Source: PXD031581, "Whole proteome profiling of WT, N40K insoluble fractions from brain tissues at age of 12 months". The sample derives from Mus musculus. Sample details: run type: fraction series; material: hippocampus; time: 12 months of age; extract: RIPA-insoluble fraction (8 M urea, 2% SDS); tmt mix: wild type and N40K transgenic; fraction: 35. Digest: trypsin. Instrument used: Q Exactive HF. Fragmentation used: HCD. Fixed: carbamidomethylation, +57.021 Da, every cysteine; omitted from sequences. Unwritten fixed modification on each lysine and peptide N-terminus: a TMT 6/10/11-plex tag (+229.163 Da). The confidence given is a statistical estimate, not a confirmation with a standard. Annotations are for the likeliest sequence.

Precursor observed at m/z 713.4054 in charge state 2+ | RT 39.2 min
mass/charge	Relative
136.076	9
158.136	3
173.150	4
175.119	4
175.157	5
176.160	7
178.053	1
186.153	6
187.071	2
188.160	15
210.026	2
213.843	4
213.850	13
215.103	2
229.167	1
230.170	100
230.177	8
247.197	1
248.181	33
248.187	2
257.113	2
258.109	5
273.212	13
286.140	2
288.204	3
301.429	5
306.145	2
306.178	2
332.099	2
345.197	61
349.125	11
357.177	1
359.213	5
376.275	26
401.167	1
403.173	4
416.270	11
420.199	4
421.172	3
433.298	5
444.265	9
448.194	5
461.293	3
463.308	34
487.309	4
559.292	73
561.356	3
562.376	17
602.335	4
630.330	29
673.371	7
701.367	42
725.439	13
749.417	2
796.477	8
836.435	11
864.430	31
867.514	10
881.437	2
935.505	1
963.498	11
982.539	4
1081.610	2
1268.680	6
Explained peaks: [(230.170, "cleaved tag"), (559.292, "b3+"), (345.197, "b1+"), (701.367, "b5+"), (463.308, "y2+"), (864.430, "b6+"), (630.330, "b4+"), (376.275, "y1+"), (562.376, "y3+"), (725.439, "y4+"), (836.435, "a6+"), (416.270, "a2+"), (963.498, "b7+"), (867.514, "y6+"), (136.076, "Imm-Y"), (444.265, "b2+"), (796.477, "y5+"), (673.371, "a5+"), (258.109, "internal DAA"), (982.539, "y7+"), (602.335, "a4+"), (421.172, "internal DAAY"), (306.145, "internal AAY"), (187.071, "internal DA"), (286.140, "internal VDA"), (215.103, "internal VD"), (1081.610, "y8+"), (357.177, "internal VDAA"), (935.505, "a7+")]
Plausible peptides:
1) DVDAAYVSK	firm
Mods: only the fixed ones
Formula: C58[13C]8H106N12[15N]2O20
Theoretical neutral mass: 1424.7917 Da
Cleavages seen: 8 of 8
Observed mass: 1424.796 Da
Residues whose order the peaks leave open: none